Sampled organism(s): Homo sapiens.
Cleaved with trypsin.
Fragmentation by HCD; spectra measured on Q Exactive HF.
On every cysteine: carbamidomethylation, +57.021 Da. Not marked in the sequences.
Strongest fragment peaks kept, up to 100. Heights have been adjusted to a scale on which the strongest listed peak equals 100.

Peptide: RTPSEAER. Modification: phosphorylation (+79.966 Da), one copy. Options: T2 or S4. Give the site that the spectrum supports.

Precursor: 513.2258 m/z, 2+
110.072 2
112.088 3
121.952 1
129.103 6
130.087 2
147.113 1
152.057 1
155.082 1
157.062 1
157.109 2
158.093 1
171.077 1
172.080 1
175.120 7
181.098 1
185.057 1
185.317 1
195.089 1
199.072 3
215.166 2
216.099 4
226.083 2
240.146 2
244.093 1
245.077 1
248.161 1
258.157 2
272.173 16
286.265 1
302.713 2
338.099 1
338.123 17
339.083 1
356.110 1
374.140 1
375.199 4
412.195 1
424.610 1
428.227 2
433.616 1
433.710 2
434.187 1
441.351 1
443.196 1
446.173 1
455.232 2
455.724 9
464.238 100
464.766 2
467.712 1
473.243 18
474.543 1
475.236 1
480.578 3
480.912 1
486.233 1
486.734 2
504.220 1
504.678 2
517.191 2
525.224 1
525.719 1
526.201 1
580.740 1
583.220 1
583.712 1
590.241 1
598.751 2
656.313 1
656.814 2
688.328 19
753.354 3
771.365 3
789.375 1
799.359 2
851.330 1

Result: site T2, RT(ph)PSEAER. A fit to b2 at 338.123 and y6 at 688.328 is obtained with T2 and not with S4.

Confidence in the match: probable, 90%
Annotation: 112.088: Imm-R-NH3, 157.109: y1-H2O, 158.093: y1-NH3, 175.120: y1, 240.146: b2-H3PO4, 338.123: b2, 375.199: y3, 464.238: parent-H3PO4++, 486.233: y4-H2O, 504.220: parent-H2O++, 688.328: y6, 753.354: b7-H3PO4, 771.365: y7-H3PO4, 851.330: b7